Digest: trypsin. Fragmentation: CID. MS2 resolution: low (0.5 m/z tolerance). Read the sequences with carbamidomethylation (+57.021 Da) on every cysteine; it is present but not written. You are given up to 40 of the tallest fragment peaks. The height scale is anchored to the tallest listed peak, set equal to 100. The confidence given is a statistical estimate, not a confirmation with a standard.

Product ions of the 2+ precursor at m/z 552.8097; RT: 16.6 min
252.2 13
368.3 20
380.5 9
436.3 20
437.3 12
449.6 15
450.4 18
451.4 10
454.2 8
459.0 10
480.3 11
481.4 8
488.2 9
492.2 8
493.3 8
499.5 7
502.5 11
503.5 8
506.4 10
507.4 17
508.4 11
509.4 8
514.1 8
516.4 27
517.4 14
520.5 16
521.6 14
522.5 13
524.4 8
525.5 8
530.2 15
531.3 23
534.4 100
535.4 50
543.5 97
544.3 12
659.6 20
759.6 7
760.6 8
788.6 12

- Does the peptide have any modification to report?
  Yes. Modification entry: a heavy SILAC label on K9 and a heavy SILAC label on R10.

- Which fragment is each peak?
  y4+ (531.3), y6+ (659.6), y7+ (788.6), y8++ (459.0), y9++ (502.5), precursor-H2O++ (543.5)

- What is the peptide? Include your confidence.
  TSQEGAPLK[+8.0142]R[+10.0083]
Confidence in the match: firm, 99%

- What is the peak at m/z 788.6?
  The identity of the m/z 788.6 peak is y7+: the last 7 residues (EGAPLKR), charge 1+.

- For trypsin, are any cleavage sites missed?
  There are none.

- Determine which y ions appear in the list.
  y4, y6, y7, y8 and y9.